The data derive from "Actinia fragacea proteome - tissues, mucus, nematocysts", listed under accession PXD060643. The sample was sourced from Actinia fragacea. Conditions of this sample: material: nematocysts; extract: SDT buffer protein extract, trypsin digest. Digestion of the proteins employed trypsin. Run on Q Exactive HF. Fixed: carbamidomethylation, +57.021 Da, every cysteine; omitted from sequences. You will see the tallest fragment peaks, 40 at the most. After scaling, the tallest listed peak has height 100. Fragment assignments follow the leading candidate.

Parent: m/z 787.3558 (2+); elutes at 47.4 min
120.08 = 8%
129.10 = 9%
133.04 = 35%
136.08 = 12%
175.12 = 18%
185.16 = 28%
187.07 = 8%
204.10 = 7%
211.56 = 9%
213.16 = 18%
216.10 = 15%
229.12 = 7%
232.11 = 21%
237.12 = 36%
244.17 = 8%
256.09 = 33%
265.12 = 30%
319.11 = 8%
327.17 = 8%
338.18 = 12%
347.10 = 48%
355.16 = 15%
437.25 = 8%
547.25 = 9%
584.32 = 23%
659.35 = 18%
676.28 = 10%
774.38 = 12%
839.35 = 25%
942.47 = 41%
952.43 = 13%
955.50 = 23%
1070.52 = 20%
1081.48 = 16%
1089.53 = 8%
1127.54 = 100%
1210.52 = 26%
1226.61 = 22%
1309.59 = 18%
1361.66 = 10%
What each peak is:
136.08: Y immonium
175.12: y1
237.12: a2
265.12: b2
547.25: y4
676.28: y5
839.35: y6
952.43: y7
1081.48: y8
1210.52: y9
1309.59: y10
First choice: TYVEELYEQEDR (confidence 99%)
Mods: none | Molecular formula: C68H100N16O27 | Mass error: +1.7 ppm | Share of listed intensity explained: 27% | Bond coverage: 8 of 11 | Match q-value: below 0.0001 | Residues the ladder does not order: T1-Y2, Q9-D11